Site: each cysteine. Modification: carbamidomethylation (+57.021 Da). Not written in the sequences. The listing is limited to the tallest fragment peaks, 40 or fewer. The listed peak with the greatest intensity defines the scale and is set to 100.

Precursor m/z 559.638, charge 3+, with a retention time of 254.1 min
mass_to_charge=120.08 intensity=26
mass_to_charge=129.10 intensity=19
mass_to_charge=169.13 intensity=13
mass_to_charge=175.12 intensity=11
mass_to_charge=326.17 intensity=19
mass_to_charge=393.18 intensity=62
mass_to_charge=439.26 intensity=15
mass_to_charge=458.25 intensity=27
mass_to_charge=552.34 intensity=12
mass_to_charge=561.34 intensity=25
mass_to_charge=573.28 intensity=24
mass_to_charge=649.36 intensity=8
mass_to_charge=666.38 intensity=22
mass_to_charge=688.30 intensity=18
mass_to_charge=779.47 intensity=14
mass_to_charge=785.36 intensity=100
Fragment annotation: 175.12 y1 +R, 458.25 y3 +WP, 573.28 y4 +D, 688.30 y5 +D, 785.36 y6 +P, 393.18 y6++, 666.38 b6, 779.47 b7 +L, 649.36 b6-NH3, 326.17 PVE internal, 439.26 PVEL internal, 552.34 PVELL internal
Peptide call: LNPVELLIPDDWPR [0.50] or INPVELLIPDDWPR [0.50]
Neutral mass: 1675.892 Da

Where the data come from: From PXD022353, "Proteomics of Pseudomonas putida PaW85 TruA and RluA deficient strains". Sample origin: Pseudomonas putida KT2440. Sample details: strain: PaW85 (KT2440 isogenic); material: whole cells; genotype: wild type; medium: M9 glucose + casamino acids; time: mid-log phase. Digested with trypsin. The measurements were made on LTQ Orbitrap XL.